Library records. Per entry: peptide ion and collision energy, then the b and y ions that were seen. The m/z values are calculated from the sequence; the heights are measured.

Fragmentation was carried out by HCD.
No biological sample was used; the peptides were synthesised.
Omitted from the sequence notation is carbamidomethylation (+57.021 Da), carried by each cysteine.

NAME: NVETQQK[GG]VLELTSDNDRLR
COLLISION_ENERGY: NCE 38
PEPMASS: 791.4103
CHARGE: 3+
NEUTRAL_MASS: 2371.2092
   m/z (Th)  norm. int.         Ion
-----------------------------------
    666.349        9999       y11²⁺
    214.119        9799          b2
    715.884        9501       y12²⁺
    444.304        7597          y3
    175.119        6601          y1
    673.374        5297          y5
   1015.535        4899       y16²⁺
   1080.056        4799       y17²⁺
    836.952        4499       y13²⁺
    337.191        4099        y5²⁺
    545.286        3999        y9²⁺
    609.807        3601       y10²⁺
    900.982        3601       y14²⁺
    343.161        3300          b3
    288.203        3200          y2
    222.656        2300        y3²⁺
    965.011        1899       y15²⁺
    875.433        1700          y7
    976.481        1400          y8
    488.744        1300        y8²⁺
    438.220        1200        y7²⁺
   1089.565        1200          y9
   1218.607        1200         y10
   1331.691        1000         y11
    788.401         900          y6
END

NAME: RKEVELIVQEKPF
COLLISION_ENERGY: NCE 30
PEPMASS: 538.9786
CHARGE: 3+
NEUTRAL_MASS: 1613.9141
   m/z (Th)  norm. int.         Ion
-----------------------------------
    263.139        9999          y2
    755.441        8500          b6
    378.224        7699        b6²⁺
    166.086        7001          y1
    747.404        6699          y6
    648.335        4899          y5
    434.766        4599        b7²⁺
    642.357        4499          b5
    868.525        4499          b7
    520.277        2900          y4
    391.234        2800          y3
    374.205        2700        y6²⁺
    414.246        1100          b3
    860.488        1100          y7
    321.682        1000        b5²⁺
    484.300        1000        b8²⁺
    513.314        1000          b4
    967.594        1000          b8
    324.671         700        y5²⁺
    548.330         500        b9²⁺
    430.747         400        y7²⁺
    612.851         400       b10²⁺
    676.898         400       b11²⁺
   1224.695         400         b10
    973.572         300          y8
   1095.652         300          b9
    257.161         200        b4²⁺
    285.203         200          b2
END

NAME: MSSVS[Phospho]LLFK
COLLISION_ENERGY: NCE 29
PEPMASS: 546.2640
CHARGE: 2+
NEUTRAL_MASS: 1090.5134
   m/z (Th)  norm. int.         Ion
-----------------------------------
    960.480        9999          y8
    219.080        6801          b2
    873.448        6498          y7
    294.181        4699          y2
    687.348        3601          y5
    147.113        2600          y1
    407.265        2300          y3
    520.349        1300          y4
    786.416         800          y6
    306.112         700          b3
END

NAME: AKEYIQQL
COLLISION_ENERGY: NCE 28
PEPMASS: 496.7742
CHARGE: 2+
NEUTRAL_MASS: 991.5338
   m/z (Th)  norm. int.         Ion
-----------------------------------
    605.329        9999          b5
    132.102        8222          y1
    260.160        6777          y2
    492.245        6777          b4
    733.388        6557          b6
    861.446        4443          b7
    200.139        4221          b2
    367.198        4111        b6²⁺
    431.227        2110        b7²⁺
    329.182        1888          b3
    388.219        1444          y3
END

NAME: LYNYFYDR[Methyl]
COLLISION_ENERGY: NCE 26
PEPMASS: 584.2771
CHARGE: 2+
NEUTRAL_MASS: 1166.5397
   m/z (Th)  norm. int.         Ion
-----------------------------------
    891.400        9999          y6
    614.293        3999          y4
    777.357        3300          y5
    277.155        2500          b2
    467.225        1800          y3
    391.198        1700          b3
   1054.463        1500          y7
    189.135         700          y1
    527.735         400        y7²⁺
    304.162         300          y2
    554.261         300          b4
    446.203         200        y6²⁺
    389.182         100        y5²⁺
END

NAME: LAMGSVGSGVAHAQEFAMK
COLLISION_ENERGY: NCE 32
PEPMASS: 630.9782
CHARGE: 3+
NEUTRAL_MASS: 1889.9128
   m/z (Th)  norm. int.         Ion
-----------------------------------
    788.383        9999       y16²⁺
    666.822        8998       y13²⁺
    185.128        6699          b2
    853.903        5600       y17²⁺
    716.356        3701       y14²⁺
   1032.493        3300          y9
    759.872        3100       y15²⁺
    961.456        2800          y8
    824.397        2700          y7
    278.153        2300          y2
    889.422        2099       y18²⁺
   1332.636        2099         y13
    147.113        1899          y1
    638.311        1899       y12²⁺
    760.366        1800          b9
    349.190        1500          y3
    496.259        1400          y4
   1188.583        1400         y11
    594.795        1200       y11²⁺
    753.360        1100          y6
    481.232         900        y8²⁺
    625.301         900          y5
    516.750         800        y9²⁺
   1275.615         700         y12
   1131.562         600         y10
    373.190         300          b4
    566.284         300       y10²⁺
    316.169         200          b3
    460.222         100          b5
   1431.705         100         y14
END

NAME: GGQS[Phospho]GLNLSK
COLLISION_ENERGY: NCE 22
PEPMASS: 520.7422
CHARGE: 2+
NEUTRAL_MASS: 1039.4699
   m/z (Th)  norm. int.         Ion
-----------------------------------
    463.721        9999        y8²⁺
    234.145        9799          y2
    461.272        8197          y4
    798.376        8197          y7
    147.113        5400          y1
    631.377        5297          y6
    492.232        5097        y9²⁺
    347.229        4199          y3
    807.340        3200          b8
    243.109        2800          b3
    574.356        1700          y5
    115.050        1500          b2
    926.434        1300          y8
    694.256        1200          b7
    894.372        1100          b9
    580.213         900          b6
    410.107         600          b4
END